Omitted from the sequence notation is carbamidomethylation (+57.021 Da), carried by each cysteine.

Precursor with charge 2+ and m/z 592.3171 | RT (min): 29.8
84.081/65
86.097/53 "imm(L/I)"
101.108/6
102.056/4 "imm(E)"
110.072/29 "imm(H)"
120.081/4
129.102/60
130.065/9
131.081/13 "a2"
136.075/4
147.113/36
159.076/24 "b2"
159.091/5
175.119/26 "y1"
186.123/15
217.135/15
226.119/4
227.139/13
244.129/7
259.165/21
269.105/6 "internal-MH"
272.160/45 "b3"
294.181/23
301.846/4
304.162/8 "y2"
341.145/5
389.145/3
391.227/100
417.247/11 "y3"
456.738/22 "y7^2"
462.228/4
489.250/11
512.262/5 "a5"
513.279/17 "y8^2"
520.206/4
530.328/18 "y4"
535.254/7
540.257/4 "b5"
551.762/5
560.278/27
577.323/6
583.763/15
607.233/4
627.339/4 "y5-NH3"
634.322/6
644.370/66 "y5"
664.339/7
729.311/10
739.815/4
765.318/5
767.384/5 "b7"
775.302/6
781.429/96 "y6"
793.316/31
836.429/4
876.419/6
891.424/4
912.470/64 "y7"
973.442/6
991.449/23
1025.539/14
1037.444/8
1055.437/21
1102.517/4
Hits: {"SALMHNLIER": 0.99}
Mods: none; Precursor mass error: +1.5 ppm; Protein's organism: Sordaria macrospora; Residues the ladder does not order: S1-A2

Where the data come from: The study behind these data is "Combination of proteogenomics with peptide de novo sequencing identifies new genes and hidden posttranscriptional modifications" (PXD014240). This sample is of Sordaria macrospora origin. For digestion, trypsin was used.